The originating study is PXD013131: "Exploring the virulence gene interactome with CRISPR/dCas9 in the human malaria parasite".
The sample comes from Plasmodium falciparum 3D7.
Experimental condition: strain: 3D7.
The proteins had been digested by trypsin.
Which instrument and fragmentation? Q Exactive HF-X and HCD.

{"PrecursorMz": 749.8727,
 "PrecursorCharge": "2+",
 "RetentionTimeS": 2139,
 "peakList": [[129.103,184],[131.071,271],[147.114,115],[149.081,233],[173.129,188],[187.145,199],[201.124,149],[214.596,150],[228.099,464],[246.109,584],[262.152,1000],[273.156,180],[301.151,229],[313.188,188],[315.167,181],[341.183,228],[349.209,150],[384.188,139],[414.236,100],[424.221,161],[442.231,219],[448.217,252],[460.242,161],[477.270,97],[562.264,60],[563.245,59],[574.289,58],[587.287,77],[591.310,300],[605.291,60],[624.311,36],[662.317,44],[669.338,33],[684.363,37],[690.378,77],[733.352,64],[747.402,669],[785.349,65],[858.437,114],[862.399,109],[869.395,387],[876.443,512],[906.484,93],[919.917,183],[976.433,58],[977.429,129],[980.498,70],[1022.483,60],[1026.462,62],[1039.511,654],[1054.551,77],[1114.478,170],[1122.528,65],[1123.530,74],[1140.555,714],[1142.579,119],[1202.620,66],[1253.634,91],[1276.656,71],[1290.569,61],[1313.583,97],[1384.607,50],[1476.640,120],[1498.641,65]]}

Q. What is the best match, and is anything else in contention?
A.
- SGTLTYEGVNQTTK - 99%

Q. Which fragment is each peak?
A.
m/z 129.10: y(1)-H2O
m/z 147.11: y(1)
m/z 228.10: b(3)-H2O
m/z 246.11: b(3)
m/z 341.18: b(4)-H2O
m/z 349.21: y(3)
m/z 442.23: b(5)-H2O
m/z 460.24: b(5)
m/z 477.27: y(4)
m/z 562.26: y(10)-NH3 2+
m/z 574.29: y(5)-NH3
m/z 591.31: y(5)
m/z 605.29: b(6)-H2O
m/z 669.34: y(12)-NH3 2+
m/z 690.38: y(6)
m/z 747.40: y(7)
m/z 858.44: y(8)-H2O
m/z 876.44: y(8)
m/z 1022.48: b(10)
m/z 1039.51: y(9)
m/z 1123.53: y(10)-NH3
m/z 1140.56: y(10)
m/z 1253.63: y(11)

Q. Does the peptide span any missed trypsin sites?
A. Zero.

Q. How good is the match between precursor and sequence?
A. We calculate m/z 749.8728, so the error is -0.2 ppm.